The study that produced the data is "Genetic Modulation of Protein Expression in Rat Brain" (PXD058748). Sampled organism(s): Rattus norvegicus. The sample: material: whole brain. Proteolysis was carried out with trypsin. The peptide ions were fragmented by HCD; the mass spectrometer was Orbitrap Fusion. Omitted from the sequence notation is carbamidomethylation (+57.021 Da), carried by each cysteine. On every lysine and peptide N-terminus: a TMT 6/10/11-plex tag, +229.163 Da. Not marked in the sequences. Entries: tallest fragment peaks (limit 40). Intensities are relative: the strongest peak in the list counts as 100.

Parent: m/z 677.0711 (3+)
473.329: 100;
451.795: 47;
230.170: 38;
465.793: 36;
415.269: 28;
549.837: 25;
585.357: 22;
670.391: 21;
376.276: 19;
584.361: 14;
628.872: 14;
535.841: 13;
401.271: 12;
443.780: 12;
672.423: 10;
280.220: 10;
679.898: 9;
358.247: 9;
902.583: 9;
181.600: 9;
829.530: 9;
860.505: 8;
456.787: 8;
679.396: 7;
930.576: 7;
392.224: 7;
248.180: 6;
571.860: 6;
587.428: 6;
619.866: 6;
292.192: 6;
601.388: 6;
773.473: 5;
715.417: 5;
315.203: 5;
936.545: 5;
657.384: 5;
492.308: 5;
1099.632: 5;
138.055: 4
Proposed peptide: KQNTPAASTAQPK
Confidence: 99%
Formula: C80[13C]12H156N21[15N]3O26 | Monoisotopic mass: 2028.1936 Da | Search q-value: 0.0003 | Protein match: Coiled-coil and C2 domain-containing protein 1A (Cc2d1a, A0A8L2QP71) | Measured neutral mass: 2028.191 Da
Fragment annotation: intact tag 230.170, b2^2 358.247, y1 376.276, b3^2 415.269, b4-H2O^2 456.787, b4^2 465.793, y2 473.329, b6^2 549.837, y3-NH3 584.361, b7^2 585.357, b1 587.428, y3 601.388, b8-H2O^2 619.866, b8^2 628.872, b9-H2O^2 670.391, y4 672.423, b9^2 679.396, b9^2+i 679.898, y5 773.473, b3 829.530, y6 860.505, a4 902.583, b4 930.576, y9 1099.632